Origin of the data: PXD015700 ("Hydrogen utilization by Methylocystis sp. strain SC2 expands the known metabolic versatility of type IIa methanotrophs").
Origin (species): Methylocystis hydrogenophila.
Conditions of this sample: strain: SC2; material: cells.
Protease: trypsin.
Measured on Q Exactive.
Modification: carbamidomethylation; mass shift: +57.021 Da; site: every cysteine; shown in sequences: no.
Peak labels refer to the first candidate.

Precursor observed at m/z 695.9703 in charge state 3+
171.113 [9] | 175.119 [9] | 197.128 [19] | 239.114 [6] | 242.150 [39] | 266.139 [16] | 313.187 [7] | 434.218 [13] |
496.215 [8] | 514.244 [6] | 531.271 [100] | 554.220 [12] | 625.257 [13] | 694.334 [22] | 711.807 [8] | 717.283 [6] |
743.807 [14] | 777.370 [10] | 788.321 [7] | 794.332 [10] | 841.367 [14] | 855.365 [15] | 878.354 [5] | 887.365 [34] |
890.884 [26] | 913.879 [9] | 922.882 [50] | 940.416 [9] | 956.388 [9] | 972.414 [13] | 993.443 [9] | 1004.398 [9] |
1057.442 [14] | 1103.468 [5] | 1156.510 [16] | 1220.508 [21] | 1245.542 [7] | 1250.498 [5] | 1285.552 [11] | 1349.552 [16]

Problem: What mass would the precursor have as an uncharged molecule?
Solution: The m/z less the proton mass (1.00728), all multiplied by 3, is 2084.889 Da.

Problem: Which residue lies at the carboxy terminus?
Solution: Residue: arginine (R).

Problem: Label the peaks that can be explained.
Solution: 531.271 (y5+); 922.882 (y16++); 242.150 (b3+); 887.365 (y15++); 890.884 (y16-CH4SO++); 694.334 (y6+); 1220.508 (y10+); 1349.552 (y11+); 266.139 (y5++); 1156.510 (y10-CH4SO+); 855.365 (b16++); 1057.442 (y9+); 743.807 (y12++); 841.367 (y7+); 434.218 (y4+); 972.414 (y17++); 1285.552 (y11-CH4SO+); 794.332 (y13++); 777.370 (y7-CH4SO+); 913.879 (y16-H2O++); 940.416 (y17-CH4SO++); 171.113 (int. AV); 993.443 (y9-CH4SO+); 175.119 (y1+); 956.388 (y8+); 711.807 (y12-CH4SO++); 313.187 (b4+); 1245.542 (b12+); 239.114 (int. TH); 514.244 (y5-NH3+); 878.354 (y15-H2O++)

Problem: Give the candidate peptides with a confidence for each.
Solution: {"AAVAGETHEYTDM(ox)YPGMAR": "99%"}

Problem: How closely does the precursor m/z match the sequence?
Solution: Referenced to the computed m/z of 695.9717, the error is -2.0 ppm.

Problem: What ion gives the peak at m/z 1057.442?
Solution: The annotation at m/z 1057.442 is y9+, which stands for the last 9 residues (TDMYPGMAR), charge 1+.